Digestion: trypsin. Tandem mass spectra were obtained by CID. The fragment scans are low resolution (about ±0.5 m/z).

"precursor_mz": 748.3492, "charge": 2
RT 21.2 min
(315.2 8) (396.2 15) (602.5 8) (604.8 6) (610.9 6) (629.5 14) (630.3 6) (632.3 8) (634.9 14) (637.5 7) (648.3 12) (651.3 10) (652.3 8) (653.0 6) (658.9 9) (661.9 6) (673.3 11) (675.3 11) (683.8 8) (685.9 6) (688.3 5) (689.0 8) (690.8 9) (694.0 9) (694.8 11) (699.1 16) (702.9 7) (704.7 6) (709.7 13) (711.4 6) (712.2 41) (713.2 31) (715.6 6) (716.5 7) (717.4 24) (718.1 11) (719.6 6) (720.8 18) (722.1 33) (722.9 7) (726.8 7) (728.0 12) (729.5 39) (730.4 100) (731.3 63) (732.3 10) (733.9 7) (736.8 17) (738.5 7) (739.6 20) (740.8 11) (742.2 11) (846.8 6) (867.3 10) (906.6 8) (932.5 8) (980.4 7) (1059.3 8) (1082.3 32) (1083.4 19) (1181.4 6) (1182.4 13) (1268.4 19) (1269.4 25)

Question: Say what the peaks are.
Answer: y6 at 651.3, y8 +ES at 867.3, y10 +SQ at 1082.3, y11 +V at 1181.4, y12 +S at 1268.4, y12++ at 634.9, b3 +NIS at 315.2, b6 +VSQ at 629.5, b9 +ESS at 932.5, b4-H2O at 396.2, p-H2O++ at 739.6, b6 isotope at 630.3, y10 isotope at 1083.4

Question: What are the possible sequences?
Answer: NISVSQESSSDTNK
Assignment confidence: 0.99

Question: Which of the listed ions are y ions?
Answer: y6, y8, y10, y11 and y12.